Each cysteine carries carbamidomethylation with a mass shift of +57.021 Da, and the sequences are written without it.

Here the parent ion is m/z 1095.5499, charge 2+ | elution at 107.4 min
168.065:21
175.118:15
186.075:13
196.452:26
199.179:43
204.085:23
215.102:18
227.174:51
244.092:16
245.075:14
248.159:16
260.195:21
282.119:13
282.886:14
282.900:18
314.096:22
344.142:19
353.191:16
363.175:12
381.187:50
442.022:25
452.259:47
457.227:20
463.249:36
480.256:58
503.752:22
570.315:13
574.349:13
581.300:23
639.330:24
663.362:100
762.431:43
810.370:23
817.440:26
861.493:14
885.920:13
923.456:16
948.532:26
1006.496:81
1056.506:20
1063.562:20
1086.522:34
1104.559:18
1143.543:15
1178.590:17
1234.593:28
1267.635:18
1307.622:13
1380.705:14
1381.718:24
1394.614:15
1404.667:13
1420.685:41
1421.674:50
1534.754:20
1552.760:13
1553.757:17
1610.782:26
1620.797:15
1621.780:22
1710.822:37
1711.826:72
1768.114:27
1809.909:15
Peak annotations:
y(2) +IK: 260.195
y(5) +NSL: 574.349
y(7) +NE: 817.440
y(10) +GMV: 1104.559
y(11) +Y: 1267.635
y(12) +I: 1380.705
y(14) +GD: 1552.760
y(16) +TG: 1710.822
y(17) +V: 1809.909
b(4): 381.187
b(5) +V: 480.256
b(6) +T: 581.300
b(9) +GGD: 810.370
b(10) +I: 923.456
b(11) +Y: 1086.522
b(12) +G: 1143.543
y(14)-H2O: 1534.754
b(4)-H2O: 363.175
a(4): 353.191
a(5): 452.259
int GSH: 282.119
y(12) iso1: 1381.718
y(14) iso1: 1553.757
y(16) iso1: 1711.826
Proposed sequence: VGSHVTGGDIYGMVNENSLIK - 99%
Modifications: none
Monoisotopic mass: 2189.0787 Da
Error: +3.0 ppm
Explained intensity: 37%
Bonds covered: 11 of 20
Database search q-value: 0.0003
Source protein: H(+)-transporting two-sector ATPase (ATP6V1A, A0A671TRX5)
Location: 143-163
Neutral mass: 2189.085 Da

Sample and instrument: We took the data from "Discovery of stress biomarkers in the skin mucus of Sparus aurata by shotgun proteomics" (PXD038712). The sample material stems from Sparus aurata. Sample details: material: skin mucus; treatment: hypoxia. Digestion protease: trypsin. Acquisition was done on Q Exactive.